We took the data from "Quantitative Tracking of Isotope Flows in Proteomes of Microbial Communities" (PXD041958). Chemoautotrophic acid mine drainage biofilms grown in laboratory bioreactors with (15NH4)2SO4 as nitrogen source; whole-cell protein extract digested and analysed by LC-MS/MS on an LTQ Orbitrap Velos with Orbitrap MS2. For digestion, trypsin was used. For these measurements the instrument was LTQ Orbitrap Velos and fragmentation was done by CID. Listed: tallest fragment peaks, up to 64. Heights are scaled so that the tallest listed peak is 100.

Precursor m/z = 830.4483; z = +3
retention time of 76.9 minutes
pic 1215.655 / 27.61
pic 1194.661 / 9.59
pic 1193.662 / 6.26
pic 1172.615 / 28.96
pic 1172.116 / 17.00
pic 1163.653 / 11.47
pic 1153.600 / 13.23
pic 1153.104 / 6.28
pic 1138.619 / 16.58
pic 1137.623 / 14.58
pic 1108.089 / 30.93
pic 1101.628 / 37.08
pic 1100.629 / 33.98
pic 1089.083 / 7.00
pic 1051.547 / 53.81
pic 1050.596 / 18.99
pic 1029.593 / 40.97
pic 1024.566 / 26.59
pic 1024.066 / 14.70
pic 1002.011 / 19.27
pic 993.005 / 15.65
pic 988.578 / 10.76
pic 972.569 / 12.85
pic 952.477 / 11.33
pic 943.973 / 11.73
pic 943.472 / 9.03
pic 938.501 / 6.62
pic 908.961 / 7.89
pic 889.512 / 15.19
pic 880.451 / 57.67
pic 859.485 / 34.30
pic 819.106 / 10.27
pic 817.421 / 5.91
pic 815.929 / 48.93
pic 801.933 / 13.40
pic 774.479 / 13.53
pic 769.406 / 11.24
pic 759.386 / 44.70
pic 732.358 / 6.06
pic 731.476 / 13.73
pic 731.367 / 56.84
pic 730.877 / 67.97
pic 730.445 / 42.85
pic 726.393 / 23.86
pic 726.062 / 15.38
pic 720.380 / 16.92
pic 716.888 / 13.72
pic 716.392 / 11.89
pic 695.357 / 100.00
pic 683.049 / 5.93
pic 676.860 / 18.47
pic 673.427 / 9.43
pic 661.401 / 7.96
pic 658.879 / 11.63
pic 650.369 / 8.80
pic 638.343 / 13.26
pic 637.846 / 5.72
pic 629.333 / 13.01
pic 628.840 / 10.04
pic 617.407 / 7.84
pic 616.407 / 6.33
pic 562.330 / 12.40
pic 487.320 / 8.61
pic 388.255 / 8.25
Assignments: 388.26 y3 +LQK, 487.32 y4 +V, 673.43 y6 +SV, 730.45 y7 +G, 859.49 y8 +E, 972.57 y9 +L, 1029.59 y10 +G, 1100.63 y11 +A, 1215.66 y12 +N[Deamidated], 676.86 y13++ +H, 720.38 y14++ +S, 1024.07 y19++, 726.06 y20+++ +E, 1153.10 y21++ +E, 1050.60 b9, 1137.62 b10 +S, 637.85 b11++ +H, 695.36 b12++ +N[Deamidated], 730.88 b13++ +A, 759.39 b14++ +G, 815.93 b15++ +L, 880.45 b16++ +E, 908.96 b17++ +G, 952.48 b18++ +S, 1002.01 b19++ +V, 1051.55 b20++ +V, 1108.09 b21++ +L, 1172.12 b22++ +Q, 628.84 b11-H2O++, 629.33 b11-NH3++, 943.47 b18-H2O++, 993.01 b19-H2O++, 726.39 y20+++ isotope, 943.97 b18-H2O++ isotope, 1024.57 y19++ isotope, 1101.63 y11 isotope, 1138.62 b10 isotope, 1153.60 y21++ isotope, 1172.62 b22++ isotope
Assignment: ALEEPLRQISHN[Deamidated]AGLEGSVVLQK
Confidence: 99%
Modifications: deamidation on N12
Molecular formula: C108H181N31O36
Theoretical neutral mass: 2488.3286 Da
Share of listed intensity explained: 77%
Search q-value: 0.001
Order not fixed by the main ion series: A1-L2, P5-I9